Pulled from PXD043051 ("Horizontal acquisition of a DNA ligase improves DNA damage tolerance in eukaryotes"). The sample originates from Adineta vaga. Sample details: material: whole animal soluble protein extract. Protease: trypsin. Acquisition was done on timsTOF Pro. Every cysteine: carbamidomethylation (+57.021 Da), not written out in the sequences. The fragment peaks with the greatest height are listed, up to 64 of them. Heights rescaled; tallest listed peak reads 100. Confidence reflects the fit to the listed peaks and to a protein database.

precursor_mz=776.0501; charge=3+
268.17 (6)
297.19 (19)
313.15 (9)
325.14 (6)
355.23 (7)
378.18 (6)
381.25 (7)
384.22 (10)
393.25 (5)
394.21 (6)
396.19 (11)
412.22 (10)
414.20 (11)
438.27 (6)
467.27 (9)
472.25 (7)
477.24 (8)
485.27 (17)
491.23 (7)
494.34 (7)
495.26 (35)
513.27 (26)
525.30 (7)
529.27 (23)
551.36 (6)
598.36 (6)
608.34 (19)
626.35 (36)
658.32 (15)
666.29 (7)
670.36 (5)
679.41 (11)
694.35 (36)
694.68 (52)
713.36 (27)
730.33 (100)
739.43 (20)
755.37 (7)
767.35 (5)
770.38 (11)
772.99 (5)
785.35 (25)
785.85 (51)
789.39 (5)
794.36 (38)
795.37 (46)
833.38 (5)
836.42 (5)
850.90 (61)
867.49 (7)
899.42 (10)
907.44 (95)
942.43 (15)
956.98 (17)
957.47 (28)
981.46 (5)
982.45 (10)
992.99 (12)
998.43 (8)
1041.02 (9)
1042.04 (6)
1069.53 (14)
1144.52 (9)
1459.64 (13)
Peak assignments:
y4 472.25
y5 529.27
y6 658.32
y7 795.37
y8 981.46
y8++ 491.23
y9 1144.52
y12 1459.64
y12++ 730.33
y13++ 794.36
y14++ 850.90
y15++ 907.44
y16++ 956.98
y18++ 1041.02
y18+++ 694.35
y19++ 1069.53
y19+++ 713.36
b5 414.20
b6 513.27
b7 626.35
b8 739.43
b9 867.49
b16++ 899.42
y13-H2O++ 785.35
y13-NH3++ 785.85
b4-H2O 325.14
b5-H2O 396.19
b6-H2O 495.26
b7-H2O 608.34
a6 485.27
a7 598.36
precursor-NH3+++ 770.38
internal PAV 268.17
internal QPS 313.15
internal LIQ 355.23
internal PAVLI 494.34
y18+++ isotope 694.68
Proposed peptides:
#1 TSGPAVLIQPSMYWHEGPEAR: very high, 99%
PTMs: none
Chemical formula: C104H156N28O31S
Error: +3.1 ppm
Cleavages seen: 13 of 20
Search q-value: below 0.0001
Stretches of unproven order: T1-S2, P4-A5, P10-M12, P18-R21